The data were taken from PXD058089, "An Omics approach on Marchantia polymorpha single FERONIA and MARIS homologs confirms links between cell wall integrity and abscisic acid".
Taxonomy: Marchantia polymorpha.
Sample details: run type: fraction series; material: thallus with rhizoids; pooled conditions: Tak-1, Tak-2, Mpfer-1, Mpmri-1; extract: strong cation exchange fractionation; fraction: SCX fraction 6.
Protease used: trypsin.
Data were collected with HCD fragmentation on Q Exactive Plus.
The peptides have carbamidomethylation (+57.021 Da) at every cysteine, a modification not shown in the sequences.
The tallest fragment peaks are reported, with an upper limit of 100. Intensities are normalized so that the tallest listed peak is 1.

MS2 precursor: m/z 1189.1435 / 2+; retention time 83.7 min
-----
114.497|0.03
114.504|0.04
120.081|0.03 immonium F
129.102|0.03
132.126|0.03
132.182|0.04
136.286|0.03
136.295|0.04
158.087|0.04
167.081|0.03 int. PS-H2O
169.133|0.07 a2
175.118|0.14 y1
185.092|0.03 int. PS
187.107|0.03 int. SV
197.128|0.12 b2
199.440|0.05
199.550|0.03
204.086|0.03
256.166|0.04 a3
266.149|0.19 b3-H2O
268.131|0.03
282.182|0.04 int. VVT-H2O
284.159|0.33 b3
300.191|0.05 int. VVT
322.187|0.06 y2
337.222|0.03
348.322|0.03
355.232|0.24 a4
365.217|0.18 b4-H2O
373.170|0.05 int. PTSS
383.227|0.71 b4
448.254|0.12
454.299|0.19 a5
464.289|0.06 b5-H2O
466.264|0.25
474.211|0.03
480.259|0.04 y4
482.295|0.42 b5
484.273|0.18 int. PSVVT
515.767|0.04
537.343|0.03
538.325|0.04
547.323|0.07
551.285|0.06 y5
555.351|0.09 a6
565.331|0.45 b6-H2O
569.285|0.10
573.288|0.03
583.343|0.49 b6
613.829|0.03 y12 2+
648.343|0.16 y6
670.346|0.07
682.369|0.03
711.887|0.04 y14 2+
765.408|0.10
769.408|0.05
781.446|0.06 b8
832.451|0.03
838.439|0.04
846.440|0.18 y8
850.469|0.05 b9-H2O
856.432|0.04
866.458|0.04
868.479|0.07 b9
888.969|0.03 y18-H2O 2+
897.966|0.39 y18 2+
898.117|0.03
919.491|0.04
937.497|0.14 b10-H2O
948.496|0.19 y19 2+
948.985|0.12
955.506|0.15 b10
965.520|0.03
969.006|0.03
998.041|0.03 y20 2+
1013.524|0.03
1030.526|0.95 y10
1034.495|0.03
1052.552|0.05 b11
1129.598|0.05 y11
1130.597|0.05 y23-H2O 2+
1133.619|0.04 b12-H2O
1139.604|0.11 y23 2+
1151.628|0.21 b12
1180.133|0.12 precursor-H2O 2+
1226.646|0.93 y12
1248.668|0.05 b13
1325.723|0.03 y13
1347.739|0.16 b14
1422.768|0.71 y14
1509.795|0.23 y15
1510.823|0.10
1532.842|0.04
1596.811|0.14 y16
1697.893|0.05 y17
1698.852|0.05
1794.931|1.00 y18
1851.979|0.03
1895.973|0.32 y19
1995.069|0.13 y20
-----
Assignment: VPSVVTPTSSPVPVPSPTPASAFR - 99%
Formula: C108H173N27O33
Precursor mass error: +1.5 ppm
Matched intensity: 84%
Backbone bonds with an ion: 20 of 23
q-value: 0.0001